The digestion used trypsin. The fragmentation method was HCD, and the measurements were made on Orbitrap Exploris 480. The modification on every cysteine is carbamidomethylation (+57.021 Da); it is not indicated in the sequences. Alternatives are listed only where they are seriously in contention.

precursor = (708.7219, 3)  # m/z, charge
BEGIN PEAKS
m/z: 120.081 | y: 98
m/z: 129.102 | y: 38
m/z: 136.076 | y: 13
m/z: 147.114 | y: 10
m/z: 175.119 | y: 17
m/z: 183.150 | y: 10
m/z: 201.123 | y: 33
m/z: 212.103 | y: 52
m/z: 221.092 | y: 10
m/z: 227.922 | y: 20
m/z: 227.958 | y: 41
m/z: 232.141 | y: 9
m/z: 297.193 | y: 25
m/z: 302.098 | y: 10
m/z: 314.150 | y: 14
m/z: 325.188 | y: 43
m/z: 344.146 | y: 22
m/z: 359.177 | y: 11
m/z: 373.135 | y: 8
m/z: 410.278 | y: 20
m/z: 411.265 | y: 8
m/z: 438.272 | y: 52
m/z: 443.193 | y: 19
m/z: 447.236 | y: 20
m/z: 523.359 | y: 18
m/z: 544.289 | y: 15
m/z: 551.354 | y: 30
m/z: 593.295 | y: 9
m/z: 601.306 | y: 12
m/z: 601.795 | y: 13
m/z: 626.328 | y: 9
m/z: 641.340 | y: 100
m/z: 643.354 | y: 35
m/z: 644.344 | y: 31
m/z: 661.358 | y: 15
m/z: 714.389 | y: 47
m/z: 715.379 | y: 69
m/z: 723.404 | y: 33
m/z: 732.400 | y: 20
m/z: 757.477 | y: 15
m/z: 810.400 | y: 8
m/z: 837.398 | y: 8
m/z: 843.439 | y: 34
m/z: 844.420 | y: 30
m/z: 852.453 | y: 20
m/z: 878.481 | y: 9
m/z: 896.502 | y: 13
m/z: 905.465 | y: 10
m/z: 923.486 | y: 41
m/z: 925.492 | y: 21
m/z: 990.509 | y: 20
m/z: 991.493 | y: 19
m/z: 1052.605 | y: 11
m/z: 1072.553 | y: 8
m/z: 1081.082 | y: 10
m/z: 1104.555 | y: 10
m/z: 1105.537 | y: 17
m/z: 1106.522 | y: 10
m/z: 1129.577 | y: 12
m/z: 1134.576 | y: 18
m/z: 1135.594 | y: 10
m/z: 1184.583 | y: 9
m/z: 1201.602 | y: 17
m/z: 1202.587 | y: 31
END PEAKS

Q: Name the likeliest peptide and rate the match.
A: DIDLKPITVGFGNIPPHYK
Match probability: 0.99
Other contenders: none

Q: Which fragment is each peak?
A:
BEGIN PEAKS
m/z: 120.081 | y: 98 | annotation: F immonium
m/z: 129.102 | y: 38 | annotation: y1-18
m/z: 136.076 | y: 13 | annotation: Y immonium
m/z: 147.114 | y: 10 | annotation: y1
m/z: 175.119 | y: 17 | annotation: ?
m/z: 183.150 | y: 10 | annotation: ?
m/z: 201.123 | y: 33 | annotation: a2
m/z: 212.103 | y: 52 | annotation: ?
m/z: 221.092 | y: 10 | annotation: ?
m/z: 227.922 | y: 20 | annotation: ?
m/z: 227.958 | y: 41 | annotation: ?
m/z: 232.141 | y: 9 | annotation: ?
m/z: 297.193 | y: 25 | annotation: ?
m/z: 302.098 | y: 10 | annotation: ?
m/z: 314.150 | y: 14 | annotation: ?
m/z: 325.188 | y: 43 | annotation: int. NIP
m/z: 344.146 | y: 22 | annotation: b3
m/z: 359.177 | y: 11 | annotation: ?
m/z: 373.135 | y: 8 | annotation: ?
m/z: 410.278 | y: 20 | annotation: ?
m/z: 411.265 | y: 8 | annotation: ?
m/z: 438.272 | y: 52 | annotation: ?
m/z: 443.193 | y: 19 | annotation: ?
m/z: 447.236 | y: 20 | annotation: y3
m/z: 523.359 | y: 18 | annotation: ?
m/z: 544.289 | y: 15 | annotation: y4
m/z: 551.354 | y: 30 | annotation: ?
m/z: 593.295 | y: 9 | annotation: ?
m/z: 601.306 | y: 12 | annotation: ?
m/z: 601.795 | y: 13 | annotation: ?
m/z: 626.328 | y: 9 | annotation: ?
m/z: 641.340 | y: 100 | annotation: y5
m/z: 643.354 | y: 35 | annotation: ?
m/z: 644.344 | y: 31 | annotation: ?
m/z: 661.358 | y: 15 | annotation: ?
m/z: 714.389 | y: 47 | annotation: ?
m/z: 715.379 | y: 69 | annotation: ?
m/z: 723.404 | y: 33 | annotation: ?
m/z: 732.400 | y: 20 | annotation: ?
m/z: 757.477 | y: 15 | annotation: ?
m/z: 810.400 | y: 8 | annotation: ?
m/z: 837.398 | y: 8 | annotation: ?
m/z: 843.439 | y: 34 | annotation: ?
m/z: 844.420 | y: 30 | annotation: ?
m/z: 852.453 | y: 20 | annotation: ?
m/z: 878.481 | y: 9 | annotation: ?
m/z: 896.502 | y: 13 | annotation: b8
m/z: 905.465 | y: 10 | annotation: ?
m/z: 923.486 | y: 41 | annotation: ?
m/z: 925.492 | y: 21 | annotation: y8
m/z: 990.509 | y: 20 | annotation: ?
m/z: 991.493 | y: 19 | annotation: ?
m/z: 1052.605 | y: 11 | annotation: b10
m/z: 1072.553 | y: 8 | annotation: y9
m/z: 1081.082 | y: 10 | annotation: ?
m/z: 1104.555 | y: 10 | annotation: ?
m/z: 1105.537 | y: 17 | annotation: ?
m/z: 1106.522 | y: 10 | annotation: ?
m/z: 1129.577 | y: 12 | annotation: y10
m/z: 1134.576 | y: 18 | annotation: ?
m/z: 1135.594 | y: 10 | annotation: ?
m/z: 1184.583 | y: 9 | annotation: ?
m/z: 1201.602 | y: 17 | annotation: ?
m/z: 1202.587 | y: 31 | annotation: ?
END PEAKS

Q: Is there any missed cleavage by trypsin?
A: None.